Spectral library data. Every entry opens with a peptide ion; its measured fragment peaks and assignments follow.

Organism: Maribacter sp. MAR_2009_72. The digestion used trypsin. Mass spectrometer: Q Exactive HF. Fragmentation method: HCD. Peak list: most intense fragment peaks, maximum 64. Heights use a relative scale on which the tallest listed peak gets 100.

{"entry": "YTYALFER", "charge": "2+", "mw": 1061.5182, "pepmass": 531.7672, "peaks": [[136.08,100.00,"immonium Y"],[798.41,66.26,"y6"],[237.12,46.63,"a2"],[192.10,42.94],[635.35,38.38,"y5"],[564.31,25.49,"y4"],[207.11,20.67,"internal-YA-CO"],[175.12,16.46,"y1"],[451.23,16.31,"y3"],[265.12,15.67,"b2"],[899.46,12.77,"y7"],[86.10,12.47,"immonium L/I"],[247.11,11.96,"b2-H2O"],[120.08,9.54,"immonium F"],[235.11,8.61,"internal-YA"],[129.10,7.43],[410.17,5.97,"b3-H2O"],[202.09,5.09],[304.16,4.77,"y2"],[909.44,4.62],[623.81,4.11],[84.08,4.05],[336.16,3.90,"internal-TYA"],[434.20,3.68,"y3-NH3"],[119.05,3.32],[304.10,3.30],[294.18,3.03],[147.11,2.76],[88.71,2.75],[200.10,2.58],[693.39,2.50],[287.13,2.47,"y2-NH3"],[192.08,2.46],[230.08,2.46],[157.13,2.42],[219.11,2.23],[91.05,2.19],[547.29,2.17,"y4-NH3"],[269.12,2.09],[116.07,2.07],[348.19,2.05,"internal-YAL"],[277.12,2.04,"internal-FE"],[781.39,2.02,"y6-NH3"],[89.07,1.97],[416.20,1.94],[233.16,1.88],[74.06,1.87,"immonium T"],[780.39,1.86],[130.09,1.73],[185.16,1.69],[136.09,1.68],[110.07,1.56],[84.04,1.56,"immonium E-H2O"],[792.46,1.55],[230.15,1.55],[523.28,1.54],[101.07,1.52],[855.44,1.50],[628.40,1.47],[680.85,1.47],[303.17,1.44],[735.41,1.41],[162.09,1.41],[758.86,1.40]]}
Chance of being right: 99%

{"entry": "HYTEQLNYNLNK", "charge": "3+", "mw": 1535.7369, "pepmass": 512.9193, "peaks": [[693.35,100.00],[622.31,39.01],[129.10,27.81,"y1-H2O"],[659.27,23.93,"b5"],[232.09,22.94],[301.13,22.17,"b2"],[459.25,22.00],[175.12,19.60],[214.08,17.08],[136.08,16.10,"immonium Y"],[765.39,14.45,"y6"],[548.24,13.79],[531.22,13.73,"b4"],[792.41,13.26],[145.06,13.21],[651.35,11.88,"y5"],[840.42,11.82],[110.07,11.46,"immonium H"],[313.15,10.99],[186.12,10.46],[159.11,10.29],[261.16,10.05,"y2"],[285.15,9.70],[278.11,9.14],[224.14,8.94],[347.18,8.89],[226.12,8.42],[488.28,7.26,"y4"],[147.11,7.19,"y1"],[879.45,7.02],[273.13,6.81,"a2"],[748.36,6.60,"y6-NH3"],[187.11,6.59],[312.18,6.27],[196.14,5.99],[228.13,5.87],[340.14,5.85],[333.19,5.83],[402.18,5.48,"b3"],[244.13,5.08,"y2-NH3"],[384.19,4.86],[565.28,4.79],[576.31,4.66],[396.71,4.64],[141.10,4.63],[130.09,4.56,"y1-NH3"],[374.24,4.56],[117.07,4.51],[772.36,4.38,"b6"],[315.18,4.35],[204.10,4.30],[724.35,4.29],[303.17,4.29],[641.27,3.99,"b5-H2O"],[431.22,3.78],[505.24,3.75,"internal-LNYN"],[676.32,3.64],[186.09,3.57],[129.07,3.56],[120.08,3.52],[503.75,3.49],[808.40,3.48],[173.13,3.33],[355.17,3.32]]}
Chance of being right: 99%

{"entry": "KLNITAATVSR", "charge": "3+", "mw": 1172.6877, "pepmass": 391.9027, "peaks": [[86.10,100.00,"immonium L/I"],[84.08,89.31,"immonium K-NH3"],[462.27,83.79,"y4"],[110.07,66.55],[361.22,60.06,"y3"],[129.10,59.91],[262.15,57.96,"y2"],[604.34,43.80,"y6"],[533.30,42.97,"y5"],[586.33,40.55,"y6-H2O"],[276.68,40.19,"b5-H2O++"],[175.12,34.72,"y1"],[279.14,33.23],[166.06,32.84],[356.23,32.71,"b3"],[515.29,32.35,"y5-H2O"],[147.11,30.54],[641.40,27.27,"b6"],[469.31,26.46,"b4"],[233.14,24.77],[245.13,24.46,"y2-NH3"],[136.08,23.86],[261.13,22.07],[173.13,20.63,"internal-TV-CO"],[552.35,20.53,"b5-H2O"],[687.39,20.08,"y7-H2O"],[228.13,19.04,"internal-LN"],[221.16,17.79],[441.32,16.42,"a4"],[452.29,16.42,"b4-NH3"],[217.13,14.87],[277.18,14.87],[120.08,13.98],[339.20,13.37,"b3-NH3"],[138.07,13.24],[258.15,13.10,"y5-H2O++"],[251.15,12.70],[145.10,12.01,"internal-TA-CO"],[173.09,11.60,"internal-TA"],[201.12,11.18,"internal-TV"],[212.65,10.95],[200.14,10.11,"internal-LN-CO"],[158.09,9.59,"y1-NH3"],[130.09,9.38],[331.20,9.29],[115.09,8.94],[345.22,8.74],[472.25,8.40],[304.09,8.16],[149.02,8.07],[268.17,7.74],[294.18,7.59],[570.36,7.37,"b5"],[195.09,7.24],[183.11,7.11,"internal-TV-H2O"],[311.17,7.01],[712.44,6.73,"b7"],[553.34,6.52],[260.20,6.26],[278.15,6.26],[568.32,6.12],[224.18,5.86,"b2-H2O"],[642.39,5.71],[365.18,5.58]]}
Chance of being right: 99%